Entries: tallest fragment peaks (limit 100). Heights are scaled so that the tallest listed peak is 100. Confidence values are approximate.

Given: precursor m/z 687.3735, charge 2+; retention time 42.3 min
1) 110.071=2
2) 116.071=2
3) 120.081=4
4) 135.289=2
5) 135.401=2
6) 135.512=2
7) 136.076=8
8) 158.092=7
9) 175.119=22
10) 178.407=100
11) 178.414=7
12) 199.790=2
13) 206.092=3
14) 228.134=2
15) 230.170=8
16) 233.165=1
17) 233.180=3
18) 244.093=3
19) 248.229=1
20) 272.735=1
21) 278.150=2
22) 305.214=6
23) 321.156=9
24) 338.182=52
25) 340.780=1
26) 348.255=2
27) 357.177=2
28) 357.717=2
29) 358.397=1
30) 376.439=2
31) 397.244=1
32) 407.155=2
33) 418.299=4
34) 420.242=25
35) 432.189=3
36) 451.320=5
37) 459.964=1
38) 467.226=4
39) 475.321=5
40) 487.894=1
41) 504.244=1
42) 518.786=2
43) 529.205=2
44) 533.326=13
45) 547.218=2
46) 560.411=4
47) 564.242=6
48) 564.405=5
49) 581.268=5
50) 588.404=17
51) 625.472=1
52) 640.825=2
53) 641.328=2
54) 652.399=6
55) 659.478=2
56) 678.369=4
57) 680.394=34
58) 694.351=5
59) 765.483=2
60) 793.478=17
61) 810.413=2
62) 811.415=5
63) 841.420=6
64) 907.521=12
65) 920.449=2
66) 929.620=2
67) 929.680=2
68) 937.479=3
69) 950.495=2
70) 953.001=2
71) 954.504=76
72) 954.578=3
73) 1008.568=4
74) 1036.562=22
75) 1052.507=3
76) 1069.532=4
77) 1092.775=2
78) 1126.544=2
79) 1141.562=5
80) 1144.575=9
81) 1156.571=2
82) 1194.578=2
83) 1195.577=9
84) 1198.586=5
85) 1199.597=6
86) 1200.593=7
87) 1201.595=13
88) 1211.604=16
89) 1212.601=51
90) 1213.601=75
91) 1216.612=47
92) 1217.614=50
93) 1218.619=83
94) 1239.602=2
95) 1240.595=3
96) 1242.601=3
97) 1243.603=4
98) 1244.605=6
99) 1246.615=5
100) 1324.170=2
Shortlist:
  [TMTpro]-DLFINEYR, probability 0.99
Error: +0.9 ppm; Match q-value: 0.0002; Observed mass: 1372.732 Da
Annotated peaks: 120.081 is imm F; 136.076 is imm Y; 158.092 is y1-NH3; 175.119 is y1; 305.214 is cleaved tag; 321.156 is y2-NH3; 338.182 is y2; 357.177 is int(INE); 407.155 is int(NEY); 420.242 is b1; 467.226 is y3; 504.244 is int(FINE); 533.326 is b2; 564.242 is y4-NH3; 581.268 is y4; 652.399 is a3; 678.369 is prec-H2O²⁺; 680.394 is b3; 694.351 is y5; 765.483 is a4; 793.478 is b4; 841.420 is y6; 907.521 is b5; 937.479 is y7-NH3; 954.504 is y7; 1008.568 is a6; 1036.562 is b6

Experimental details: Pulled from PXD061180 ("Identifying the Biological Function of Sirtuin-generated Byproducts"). The sample originates from Homo sapiens. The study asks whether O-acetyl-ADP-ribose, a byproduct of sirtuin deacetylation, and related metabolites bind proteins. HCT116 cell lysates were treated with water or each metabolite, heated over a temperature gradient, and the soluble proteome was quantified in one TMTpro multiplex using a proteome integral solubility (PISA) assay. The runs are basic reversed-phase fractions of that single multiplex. Conditions of this sample: strain: HCT116; material: cell lysate; extract: soluble fraction after 48-58 °C heat gradient; multiplexed treatments: water control, O-acetyl-ADP-ribose, ADP-ribose, nicotinamide, NAD, AMP (1 mM each). Peptides were generated by digestion with trypsin. The instrument was Orbitrap Fusion Lumos, and the fragmentation method was HCD.